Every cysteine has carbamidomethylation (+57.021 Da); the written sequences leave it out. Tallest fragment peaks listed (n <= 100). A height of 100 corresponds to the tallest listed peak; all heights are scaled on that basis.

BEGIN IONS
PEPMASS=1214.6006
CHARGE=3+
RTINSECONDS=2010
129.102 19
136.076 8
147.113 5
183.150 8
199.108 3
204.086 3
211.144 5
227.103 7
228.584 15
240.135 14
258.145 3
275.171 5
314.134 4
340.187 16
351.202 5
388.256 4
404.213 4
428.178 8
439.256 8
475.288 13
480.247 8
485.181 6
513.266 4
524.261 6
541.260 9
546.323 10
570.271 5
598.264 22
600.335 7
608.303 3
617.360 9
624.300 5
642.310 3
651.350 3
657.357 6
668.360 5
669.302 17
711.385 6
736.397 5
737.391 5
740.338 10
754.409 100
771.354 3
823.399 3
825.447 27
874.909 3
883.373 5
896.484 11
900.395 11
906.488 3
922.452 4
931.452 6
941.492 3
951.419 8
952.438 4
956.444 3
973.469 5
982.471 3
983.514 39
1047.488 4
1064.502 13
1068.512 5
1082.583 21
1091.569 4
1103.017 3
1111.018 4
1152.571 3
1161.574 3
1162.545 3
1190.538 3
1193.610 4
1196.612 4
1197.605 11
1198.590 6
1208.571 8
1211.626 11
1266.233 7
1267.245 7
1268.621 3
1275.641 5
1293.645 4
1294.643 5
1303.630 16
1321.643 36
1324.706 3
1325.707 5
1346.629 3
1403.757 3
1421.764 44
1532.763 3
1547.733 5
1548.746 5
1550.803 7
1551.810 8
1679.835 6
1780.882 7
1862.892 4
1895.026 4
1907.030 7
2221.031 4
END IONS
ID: EKPGTFYQQELPESNLTEEPLEVSAAPGPVEQK
Confidence: very high, 99%
Calculated mass: 3640.7785 Da
Precursor error: +0.4 ppm
Protein's organism: Homo sapiens
Residues whose order the peaks leave open: E1-K2, P3-T5, F6-Y7, Q8-L11, P12-E13, S14-N15, P29-V30
Fragment annotation: y1-18 (129.102), immonium Y (136.076), y1 (147.113), int LP-28 (183.150), int PE-28 (199.108), int LP (211.144), int PE (227.103), b2-18 (240.135), b2 (258.145), y2 (275.171), int PES (314.134), int ELP (340.187), int PGPV (351.202), y3 (404.213), int PESN (428.178), int PLEV (439.256), int PGPVE (480.247), b5 (513.266), int PESNL (541.260), y5 (600.335), int PGPVEQ (608.303), int PESNLT (642.310), y6 (657.357), y14^2 (711.385), y7-18 (736.397), y7 (754.409), b7 (823.399), y8 (825.447), b15^2 (874.909), y9 (896.484), b16-18^2 (922.452), b16^2 (931.452), b17-17^2 (973.469), y10 (983.514), y11 (1082.583), b19^2 (1111.018), y22-17^2 (1152.571), b10-18 (1190.538), y12-18 (1193.610), y12 (1211.626), a11 (1293.645), a11 iso1 (1294.643), b11-18 (1303.630), b11 (1321.643), y13 (1324.706), y13 iso1 (1325.707), y14-18 (1403.757), y14 (1421.764), b13 (1547.733), b13 iso1 (1548.746), y15 (1550.803), y15 iso1 (1551.810), y16 (1679.835), y17 (1780.882), b19 (2221.031)

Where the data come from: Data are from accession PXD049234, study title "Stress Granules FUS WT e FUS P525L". The specimen is from Homo sapiens. The protease here was trypsin. Instrument used: Orbitrap Exploris 480. Fragmentation used: HCD.